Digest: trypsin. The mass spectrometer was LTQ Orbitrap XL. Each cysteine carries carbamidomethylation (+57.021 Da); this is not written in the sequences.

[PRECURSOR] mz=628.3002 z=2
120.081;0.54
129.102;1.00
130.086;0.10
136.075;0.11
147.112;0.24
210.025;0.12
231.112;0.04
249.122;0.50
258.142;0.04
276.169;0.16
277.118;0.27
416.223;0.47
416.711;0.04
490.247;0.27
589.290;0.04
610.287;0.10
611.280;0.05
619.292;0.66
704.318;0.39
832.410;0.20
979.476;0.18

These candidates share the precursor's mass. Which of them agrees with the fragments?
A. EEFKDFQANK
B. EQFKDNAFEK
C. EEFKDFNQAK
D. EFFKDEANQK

Answer: D
The number of matched b and y ions is 1 for A, 1 for B, 1 for C and 8 for D.

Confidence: 0.99
Fragment matches: 120.081 imm(F), 129.102 y1-H2O+, 130.086 y1-NH3+, 147.112 y1+, 249.122 a2+, 258.142 y2-NH3+, 276.169 int FK, 277.118 b2+, 416.711 y7++, 490.247 y8++, 589.290 y5+, 619.292 precursor-H2O++, 704.318 y6+, 832.410 y7+, 979.476 y8+